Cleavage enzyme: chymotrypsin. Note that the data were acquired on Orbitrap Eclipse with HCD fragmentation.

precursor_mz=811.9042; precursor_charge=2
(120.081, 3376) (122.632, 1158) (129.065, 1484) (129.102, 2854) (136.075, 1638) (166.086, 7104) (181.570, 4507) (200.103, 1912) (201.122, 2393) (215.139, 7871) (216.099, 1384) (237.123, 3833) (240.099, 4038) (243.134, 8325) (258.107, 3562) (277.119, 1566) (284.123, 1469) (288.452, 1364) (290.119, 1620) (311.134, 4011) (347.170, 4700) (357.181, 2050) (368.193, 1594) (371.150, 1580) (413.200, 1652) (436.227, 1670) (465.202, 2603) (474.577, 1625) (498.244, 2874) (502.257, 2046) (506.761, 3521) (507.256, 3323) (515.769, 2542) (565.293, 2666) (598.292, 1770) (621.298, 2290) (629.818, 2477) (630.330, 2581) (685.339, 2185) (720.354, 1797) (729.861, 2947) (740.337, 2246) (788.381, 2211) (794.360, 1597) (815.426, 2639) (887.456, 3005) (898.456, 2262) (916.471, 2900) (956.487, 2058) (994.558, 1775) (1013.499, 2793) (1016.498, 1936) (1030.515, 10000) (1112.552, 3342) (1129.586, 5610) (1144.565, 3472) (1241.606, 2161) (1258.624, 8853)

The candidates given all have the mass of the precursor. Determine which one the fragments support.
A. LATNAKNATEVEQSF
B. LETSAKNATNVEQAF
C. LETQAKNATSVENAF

Answer: B
Count the b and y ions that match: 1 for A, 11 for B and 3 for C.

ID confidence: 0.99
Assignments: 166.086 y1+; 237.123 y2+; 243.134 b2+; 502.257 b5+; 815.426 b8+; 916.471 b9+; 1030.515 b10+; 1129.586 b11+; 565.293 b11++; 1258.624 b12+; 629.818 b12++; 347.170 y3-H2O+; 413.200 b4-H2O+; 898.456 b9-H2O+; 1013.499 b10-NH3+; 506.761 b10-H2O++; 1112.552 b11-NH3+; 1241.606 b12-NH3+; 621.298 b12-NH3++; 685.339 b13-NH3++; 720.354 b14-H2O++; 215.139 a2+; 200.103 internal-QA; 216.099 internal-TN; 240.099 internal-EQ-H2O; 258.107 internal-EQ; 120.081 Imm-F